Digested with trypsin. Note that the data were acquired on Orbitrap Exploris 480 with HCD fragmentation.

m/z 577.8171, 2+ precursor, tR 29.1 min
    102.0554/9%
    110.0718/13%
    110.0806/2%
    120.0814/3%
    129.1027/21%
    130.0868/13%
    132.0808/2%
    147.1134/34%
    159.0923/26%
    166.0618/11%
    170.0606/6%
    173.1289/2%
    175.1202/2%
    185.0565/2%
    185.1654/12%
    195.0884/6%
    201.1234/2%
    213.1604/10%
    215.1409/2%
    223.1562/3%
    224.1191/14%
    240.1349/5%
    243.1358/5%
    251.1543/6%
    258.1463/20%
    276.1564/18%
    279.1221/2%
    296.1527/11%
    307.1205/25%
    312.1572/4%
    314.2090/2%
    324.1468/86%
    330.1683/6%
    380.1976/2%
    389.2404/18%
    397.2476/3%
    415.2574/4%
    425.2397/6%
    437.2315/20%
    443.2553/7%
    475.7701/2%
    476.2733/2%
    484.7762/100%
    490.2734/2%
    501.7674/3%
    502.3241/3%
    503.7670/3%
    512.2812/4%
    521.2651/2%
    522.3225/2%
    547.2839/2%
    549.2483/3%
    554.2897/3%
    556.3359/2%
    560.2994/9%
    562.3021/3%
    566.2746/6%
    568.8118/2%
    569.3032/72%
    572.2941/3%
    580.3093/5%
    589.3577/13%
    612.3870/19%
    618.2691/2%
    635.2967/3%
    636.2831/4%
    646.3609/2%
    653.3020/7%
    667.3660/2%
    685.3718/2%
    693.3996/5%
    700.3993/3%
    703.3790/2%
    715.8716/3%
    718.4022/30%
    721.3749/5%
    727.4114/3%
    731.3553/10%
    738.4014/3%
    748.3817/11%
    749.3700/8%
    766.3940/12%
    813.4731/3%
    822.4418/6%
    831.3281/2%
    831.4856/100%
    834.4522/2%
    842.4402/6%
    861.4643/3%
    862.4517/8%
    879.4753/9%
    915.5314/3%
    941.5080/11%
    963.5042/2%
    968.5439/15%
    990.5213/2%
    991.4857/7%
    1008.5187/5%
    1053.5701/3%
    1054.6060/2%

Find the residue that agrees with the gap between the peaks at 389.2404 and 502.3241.
A gap of 113.0837 fits leucine or isoleucine (L/I), residue mass 113.0841.

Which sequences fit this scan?
WHLESILEK
Confidence in the match: 99%

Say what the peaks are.
102.0554 [E immonium], 110.0718 [H immonium], 129.1027 [y1-H2O], 130.0868 [y1-NH3], 147.1134 [y1], 159.0923 [W immonium], 173.1289 [internal SI-CO], 201.1234 [internal SI], 215.1409 [internal LE-CO], 243.1358 [internal LE], 258.1463 [y2-H2O], 276.1564 [y2], 296.1527 [a2], 312.1572 [internal LES-H2O], 314.2090 [internal SIL], 324.1468 [b2], 330.1683 [internal LES], 380.1976 [internal HLE], 389.2404 [y3], 437.2315 [b3], 443.2553 [internal LESI], 475.7701 [y8-H2O^2], 476.2733 [y8-H2O^2 isotope], 484.7762 [y8^2], 502.3241 [y4], 566.2746 [b4], 568.8118 [precursor-H2O^2], 569.3032 [precursor-NH3^2], 589.3577 [y5], 635.2967 [b5-H2O], 653.3020 [b5], 718.4022 [y6], 738.4014 [a6], 748.3817 [b6-H2O], 766.3940 [b6], 813.4731 [y7-H2O], 831.4856 [y7], 861.4643 [b7-H2O], 879.4753 [b7], 968.5439 [y8], 1008.5187 [b8]

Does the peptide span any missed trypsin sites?
No site was missed.

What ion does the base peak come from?
The ion at m/z 831.4856 is y7, corresponding to the last 7 residues (LESILEK), charge 1+.

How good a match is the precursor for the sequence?
Taking 577.8139 as the calculated m/z, the error equals +5.6 ppm.

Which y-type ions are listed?
y1, y2, y3, y4, y5, y6, y7 and y8.